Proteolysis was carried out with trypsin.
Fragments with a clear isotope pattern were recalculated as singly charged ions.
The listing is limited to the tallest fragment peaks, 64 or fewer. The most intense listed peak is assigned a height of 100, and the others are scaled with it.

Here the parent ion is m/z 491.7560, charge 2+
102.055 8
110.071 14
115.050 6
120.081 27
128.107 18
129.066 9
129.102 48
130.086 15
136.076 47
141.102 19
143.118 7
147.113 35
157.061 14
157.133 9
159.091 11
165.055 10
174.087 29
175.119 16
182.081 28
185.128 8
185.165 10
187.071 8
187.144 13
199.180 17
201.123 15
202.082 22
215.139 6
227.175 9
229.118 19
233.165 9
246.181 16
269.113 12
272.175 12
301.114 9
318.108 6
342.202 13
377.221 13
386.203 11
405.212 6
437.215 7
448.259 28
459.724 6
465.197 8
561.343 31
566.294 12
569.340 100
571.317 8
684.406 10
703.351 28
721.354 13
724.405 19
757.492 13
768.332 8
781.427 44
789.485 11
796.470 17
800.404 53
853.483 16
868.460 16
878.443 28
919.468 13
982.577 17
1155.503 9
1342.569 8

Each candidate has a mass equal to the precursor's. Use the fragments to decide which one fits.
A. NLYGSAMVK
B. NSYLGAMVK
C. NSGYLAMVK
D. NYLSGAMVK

C - NSGYLAMVK.

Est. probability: 0.99
Annotation: 129.102 (y1-H2O+), 136.076 (Imm-Y), 781.427 (y7+), 147.113 (y1+), 561.343 (y5+), 174.087 (a2+), 448.259 (y4+), 202.082 (b2+), 724.405 (y6+), 246.181 (y2+), 868.460 (y8+), 130.086 (y1-NH3+), 377.221 (y3+), 405.212 (internal GYLA)